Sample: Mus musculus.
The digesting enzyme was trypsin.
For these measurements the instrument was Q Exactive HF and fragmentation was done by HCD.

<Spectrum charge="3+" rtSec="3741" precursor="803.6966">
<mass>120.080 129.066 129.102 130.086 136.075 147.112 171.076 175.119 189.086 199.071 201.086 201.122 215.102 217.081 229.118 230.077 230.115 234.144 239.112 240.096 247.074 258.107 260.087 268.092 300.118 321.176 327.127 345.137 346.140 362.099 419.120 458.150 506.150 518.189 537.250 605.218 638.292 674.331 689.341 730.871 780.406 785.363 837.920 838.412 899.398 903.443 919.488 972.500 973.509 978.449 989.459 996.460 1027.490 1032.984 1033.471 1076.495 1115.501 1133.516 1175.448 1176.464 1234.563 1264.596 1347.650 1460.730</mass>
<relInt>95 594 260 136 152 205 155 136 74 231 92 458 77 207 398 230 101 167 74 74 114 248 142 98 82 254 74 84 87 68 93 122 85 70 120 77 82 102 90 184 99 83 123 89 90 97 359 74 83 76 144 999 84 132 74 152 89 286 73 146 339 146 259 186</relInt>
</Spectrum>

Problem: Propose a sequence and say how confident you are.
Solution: GAESSGDMDVLLTHPNFTSESSK
Probability correct: 0.99
Other possibilities: none

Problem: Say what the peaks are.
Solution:
Imm-F 120.08
b2 129.07
y1-H2O 129.10
y1-NH3 130.09
y1 147.11
int(TS-H2O) 171.08
int(TS) 189.09
int(ES-H2O) 199.07
int(AE) 201.09
int(DV) 215.10
int(ES) 217.08
a3 230.12
y2 234.14
int(TH) 239.11
b3-H2O 240.10
int(DM) 247.07
b3 258.11
int(SGD) 260.09
y3 321.18
b4-H2O 327.13
b4 345.14
int(MDV) 346.14
int(DMD) 362.10
int(GDMD) 419.12
y5 537.25
y6 638.29
y12(2+) 674.33
y13(2+) 730.87
y14(2+) 780.41
y7 785.36
y15(2+) 837.92
y8 899.40
y16(2+) 903.44
y9-H2O 978.45
y18(2+) 989.46
y9 996.46
y19(2+) 1032.98
y20(2+) 1076.50
y10-H2O 1115.50
y10 1133.52
y11 1234.56
y12 1347.65
y13 1460.73